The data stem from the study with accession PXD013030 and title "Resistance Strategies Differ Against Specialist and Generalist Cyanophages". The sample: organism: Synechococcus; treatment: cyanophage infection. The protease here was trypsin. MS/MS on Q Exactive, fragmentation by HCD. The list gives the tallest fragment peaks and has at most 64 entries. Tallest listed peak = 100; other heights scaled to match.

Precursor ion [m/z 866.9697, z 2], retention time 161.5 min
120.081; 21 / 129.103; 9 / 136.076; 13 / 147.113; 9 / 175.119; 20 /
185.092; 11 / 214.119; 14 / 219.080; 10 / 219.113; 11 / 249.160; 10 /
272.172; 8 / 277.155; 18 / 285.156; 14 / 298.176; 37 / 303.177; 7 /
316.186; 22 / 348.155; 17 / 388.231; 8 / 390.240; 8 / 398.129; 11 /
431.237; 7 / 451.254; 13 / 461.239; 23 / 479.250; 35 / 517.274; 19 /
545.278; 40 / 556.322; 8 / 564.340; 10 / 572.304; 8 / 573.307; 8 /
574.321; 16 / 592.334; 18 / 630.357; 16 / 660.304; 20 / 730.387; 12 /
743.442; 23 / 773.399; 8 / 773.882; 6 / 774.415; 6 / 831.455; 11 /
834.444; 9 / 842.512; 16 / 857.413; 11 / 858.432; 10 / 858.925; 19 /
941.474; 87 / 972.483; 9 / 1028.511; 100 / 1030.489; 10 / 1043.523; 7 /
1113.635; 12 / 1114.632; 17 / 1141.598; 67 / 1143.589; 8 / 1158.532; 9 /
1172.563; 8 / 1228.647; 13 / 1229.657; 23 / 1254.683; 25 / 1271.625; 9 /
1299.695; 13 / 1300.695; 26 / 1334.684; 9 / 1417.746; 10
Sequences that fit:
1. TTLYIISPALN[Deamidated]GGQQR | secure
Modified residues: deamidation on N11; Molecular formula: C76H125N21O25; Theoretical neutral mass: 1731.9155 Da; Bond coverage: 10 of 15; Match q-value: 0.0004; Neutral mass: 1731.925 Da
Matched peaks:
136.08,Imm-Y
175.12,y1
185.09,b2-H2O
249.16,internal LY-CO
277.16,internal LY
298.18,b3-H2O
303.18,y2
316.19,b3
390.24,internal LYI
431.24,y3
451.25,a4
461.24,b4-H2O
479.25,b4
545.28,y5
564.34,a5
574.32,b5-H2O
592.33,b5
660.30,y6
941.47,y9
1028.51,y10
1141.60,y11
1228.65,b12-NH3
1254.68,y12
1417.75,y13